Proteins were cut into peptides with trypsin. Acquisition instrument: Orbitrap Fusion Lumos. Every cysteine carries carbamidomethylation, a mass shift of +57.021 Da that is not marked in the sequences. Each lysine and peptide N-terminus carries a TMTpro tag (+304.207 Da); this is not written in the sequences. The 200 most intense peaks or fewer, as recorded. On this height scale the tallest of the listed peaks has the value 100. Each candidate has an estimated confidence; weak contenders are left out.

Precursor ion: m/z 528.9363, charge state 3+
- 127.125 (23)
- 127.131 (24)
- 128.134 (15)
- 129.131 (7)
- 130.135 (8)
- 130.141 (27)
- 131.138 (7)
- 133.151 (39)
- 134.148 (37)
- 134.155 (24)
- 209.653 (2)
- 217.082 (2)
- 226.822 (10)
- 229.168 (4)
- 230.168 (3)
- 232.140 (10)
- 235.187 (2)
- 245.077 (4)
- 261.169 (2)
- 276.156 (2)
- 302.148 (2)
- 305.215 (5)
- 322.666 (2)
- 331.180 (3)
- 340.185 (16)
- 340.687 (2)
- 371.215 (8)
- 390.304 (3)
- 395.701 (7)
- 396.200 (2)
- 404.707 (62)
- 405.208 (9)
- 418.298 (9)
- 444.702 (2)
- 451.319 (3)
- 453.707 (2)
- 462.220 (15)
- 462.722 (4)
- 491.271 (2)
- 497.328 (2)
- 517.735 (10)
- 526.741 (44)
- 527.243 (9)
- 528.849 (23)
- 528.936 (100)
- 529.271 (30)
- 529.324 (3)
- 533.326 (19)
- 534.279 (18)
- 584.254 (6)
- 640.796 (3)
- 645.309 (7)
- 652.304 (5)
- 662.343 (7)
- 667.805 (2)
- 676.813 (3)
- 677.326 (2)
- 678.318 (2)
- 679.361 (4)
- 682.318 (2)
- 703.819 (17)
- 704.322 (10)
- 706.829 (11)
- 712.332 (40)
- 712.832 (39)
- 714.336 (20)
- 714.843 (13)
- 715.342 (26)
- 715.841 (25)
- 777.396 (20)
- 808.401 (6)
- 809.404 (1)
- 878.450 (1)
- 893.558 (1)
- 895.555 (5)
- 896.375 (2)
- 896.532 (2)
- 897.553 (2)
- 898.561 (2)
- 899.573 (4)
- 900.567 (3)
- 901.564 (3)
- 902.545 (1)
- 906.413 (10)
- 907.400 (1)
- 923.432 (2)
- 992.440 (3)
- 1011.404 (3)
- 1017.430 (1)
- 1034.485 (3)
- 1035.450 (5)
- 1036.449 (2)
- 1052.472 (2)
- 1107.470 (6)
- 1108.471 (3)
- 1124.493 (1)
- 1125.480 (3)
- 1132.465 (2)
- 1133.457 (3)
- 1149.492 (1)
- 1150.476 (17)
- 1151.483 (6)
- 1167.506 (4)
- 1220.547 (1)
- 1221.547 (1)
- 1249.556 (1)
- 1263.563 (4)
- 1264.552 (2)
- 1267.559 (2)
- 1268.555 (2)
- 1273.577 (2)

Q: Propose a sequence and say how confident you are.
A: {"LDEDEQYRGR": "very strong, 99%"}

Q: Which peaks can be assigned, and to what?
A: 232.140 = y2 | 276.156 = y4^2 | 679.361 = y5 | 340.185 = y5^2 | 808.401 = y6 | 404.707 = y6^2 | 923.432 = y7 | 462.220 = y7^2 | 1052.472 = y8 | 526.741 = y8^2 | 1167.506 = y9 | 584.254 = y9^2 | 418.298 = b1 | 533.326 = b2 | 777.396 = b4 | 371.215 = y3-NH3 | 534.279 = y4-NH3 | 662.343 = y5-NH3 | 395.701 = y6-H2O^2 | 906.413 = y7-NH3 | 453.707 = y7-NH3^2 | 1035.450 = y8-NH3 | 517.735 = y8-H2O^2 | 1149.492 = y9-H2O | 1150.476 = y9-NH3 | 390.304 = a1 | 528.936 = precursor^3 | 217.082 = DE-CO internal | 245.077 = DE internal | 305.215 = intact tag | 127.125 = reporter | 127.131 = reporter | 128.134 = reporter | 129.131 = reporter | 130.135 = reporter | 130.141 = reporter | 131.138 = reporter | 133.151 = reporter | 134.148 = reporter | 134.155 = reporter | 340.687 = y5^2 13C | 396.200 = y6-H2O^2 13C | 405.208 = y6^2 13C | 462.722 = y7^2 13C | 527.243 = y8^2 13C | 529.271 = precursor^3 13C | 809.404 = y6 13C | 1036.449 = y8-NH3 13C | 1151.483 = y9-NH3 13C

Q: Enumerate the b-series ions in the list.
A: b1, b2 and b4.

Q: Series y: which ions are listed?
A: y2, y4, y5, y6, y7, y8 and y9.